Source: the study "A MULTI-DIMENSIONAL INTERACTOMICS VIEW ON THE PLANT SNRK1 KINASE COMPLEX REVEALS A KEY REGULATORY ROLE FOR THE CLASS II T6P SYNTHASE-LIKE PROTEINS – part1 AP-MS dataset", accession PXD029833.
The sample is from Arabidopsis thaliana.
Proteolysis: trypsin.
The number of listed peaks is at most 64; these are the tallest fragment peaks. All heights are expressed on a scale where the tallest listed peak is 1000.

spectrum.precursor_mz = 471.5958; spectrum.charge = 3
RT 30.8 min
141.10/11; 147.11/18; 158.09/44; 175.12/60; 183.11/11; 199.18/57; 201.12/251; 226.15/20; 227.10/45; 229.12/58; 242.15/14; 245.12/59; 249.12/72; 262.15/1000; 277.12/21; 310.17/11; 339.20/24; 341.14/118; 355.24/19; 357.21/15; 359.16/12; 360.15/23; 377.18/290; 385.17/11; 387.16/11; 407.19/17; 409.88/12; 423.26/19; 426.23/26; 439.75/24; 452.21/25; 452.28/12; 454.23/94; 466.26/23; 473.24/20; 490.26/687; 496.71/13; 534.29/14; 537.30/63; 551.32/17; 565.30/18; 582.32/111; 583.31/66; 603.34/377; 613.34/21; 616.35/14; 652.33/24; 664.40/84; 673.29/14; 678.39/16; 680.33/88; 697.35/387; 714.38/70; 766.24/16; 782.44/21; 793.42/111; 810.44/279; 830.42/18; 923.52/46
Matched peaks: 175.12 y1, 262.15 y2, 377.18 y3, 490.26 y4, 603.34 y5, 229.12 b2, 357.21 b3, 583.31 b5, 697.35 b6, 810.44 b7, 923.52 b8, 158.09 y1-NH3, 245.12 y2-NH3, 360.15 y3-NH3, 473.24 y4-NH3, 339.20 b3-H2O, 565.30 b5-H2O, 680.33 b6-NH3, 201.12 a2, 782.44 a7, 226.15 KP internal, 227.10 PE internal, 341.14 PEN internal, 454.23 PENL internal
Best candidate: DLKPENLLLDSR 99%
Modified residues: none; Chemical formula: C61H105N17O21; Backbone bonds with an ion: 9 of 11; Neutral mass: 1411.766 Da